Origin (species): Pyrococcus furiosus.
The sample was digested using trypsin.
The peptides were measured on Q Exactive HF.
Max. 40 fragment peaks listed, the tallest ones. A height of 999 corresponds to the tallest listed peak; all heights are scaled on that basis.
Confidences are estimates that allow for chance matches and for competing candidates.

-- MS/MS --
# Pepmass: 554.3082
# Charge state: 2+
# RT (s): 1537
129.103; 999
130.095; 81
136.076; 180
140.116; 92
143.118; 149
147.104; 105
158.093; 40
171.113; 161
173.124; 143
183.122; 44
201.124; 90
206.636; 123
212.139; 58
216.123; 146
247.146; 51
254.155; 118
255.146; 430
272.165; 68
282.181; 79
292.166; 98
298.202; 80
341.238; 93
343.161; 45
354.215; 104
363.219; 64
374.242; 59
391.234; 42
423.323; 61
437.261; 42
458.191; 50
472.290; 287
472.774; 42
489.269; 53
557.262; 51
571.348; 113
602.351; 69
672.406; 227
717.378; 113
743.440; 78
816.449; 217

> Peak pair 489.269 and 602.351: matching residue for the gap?
The residue mass of leucine or isoleucine (L/I) is 113.084, which matches the gap of 113.082.

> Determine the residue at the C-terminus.
K, lysine.

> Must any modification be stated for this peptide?
No modifications to list.

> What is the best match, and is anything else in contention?
YKVDIDNIK
Reliability: 0.99

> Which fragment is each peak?
ion	m/z
y(1)-H2O	129.103
immonium Y	136.076
b(2)	292.166
y(3)	374.242
b(3)	391.234
y(8) 2+	472.774
y(4)	489.269
y(5)	602.351
y(6)	717.378
y(7)	816.449

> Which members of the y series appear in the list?
y3, y4, y5, y6, y7 and y8.

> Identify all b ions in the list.
b2 and b3.

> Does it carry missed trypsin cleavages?
Number missed: 1, directly after K2.